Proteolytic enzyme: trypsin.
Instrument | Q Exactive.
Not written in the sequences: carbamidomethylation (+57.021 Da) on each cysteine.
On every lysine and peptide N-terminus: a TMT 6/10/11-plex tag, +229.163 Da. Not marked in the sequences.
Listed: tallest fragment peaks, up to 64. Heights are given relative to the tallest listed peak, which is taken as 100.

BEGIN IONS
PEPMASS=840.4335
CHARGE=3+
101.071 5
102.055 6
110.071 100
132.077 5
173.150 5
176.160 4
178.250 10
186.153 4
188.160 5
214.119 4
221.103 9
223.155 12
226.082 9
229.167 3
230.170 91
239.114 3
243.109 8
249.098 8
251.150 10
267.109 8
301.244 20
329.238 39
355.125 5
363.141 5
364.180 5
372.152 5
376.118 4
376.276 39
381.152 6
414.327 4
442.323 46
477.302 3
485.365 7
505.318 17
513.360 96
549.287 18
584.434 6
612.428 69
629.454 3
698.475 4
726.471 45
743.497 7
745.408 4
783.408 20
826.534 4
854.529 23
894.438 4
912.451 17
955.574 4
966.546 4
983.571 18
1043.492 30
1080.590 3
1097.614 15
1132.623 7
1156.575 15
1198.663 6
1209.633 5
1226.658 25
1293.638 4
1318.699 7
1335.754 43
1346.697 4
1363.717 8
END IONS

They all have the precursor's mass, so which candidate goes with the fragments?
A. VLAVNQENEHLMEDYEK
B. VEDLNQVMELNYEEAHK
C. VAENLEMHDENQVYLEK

A fits best. A count of matched b and y ions gives 17 for A, 2 for B and 3 for C.

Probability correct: 0.99
Assignments: imm(Q) = 101.07 | imm(E) = 102.06 | imm(H) = 110.07 | internal-VN = 214.12 | internal-HL-28 = 223.16 | whole tag = 230.17 | internal-EH-28 = 239.11 | internal-NQ = 243.11 | internal-EH-18 = 249.10 | internal-HL = 251.15 | internal-EH = 267.11 | a1 = 301.24 | b1 = 329.24 | internal-NEH-18 = 363.14 | internal-NQE = 372.15 | internal-MED = 376.12 | y1 = 376.28 | internal-NEH = 381.15 | a2 = 414.33 | b2 = 442.32 | a3 = 485.37 | y2 = 505.32 | b3 = 513.36 | a4 = 584.43 | b4 = 612.43 | a5 = 698.48 | b5 = 726.47 | y4 = 783.41 | a6 = 826.53 | b6 = 854.53 | y5-18 = 894.44 | y5 = 912.45 | a7 = 955.57 | b7-17 = 966.55 | b7 = 983.57 | y6 = 1043.49 | b8-17 = 1080.59 | b8 = 1097.61 | y7 = 1156.58 | a9 = 1198.66 | b9-17 = 1209.63 | b9 = 1226.66 | y8 = 1293.64 | b10-17 = 1346.70 | b10 = 1363.72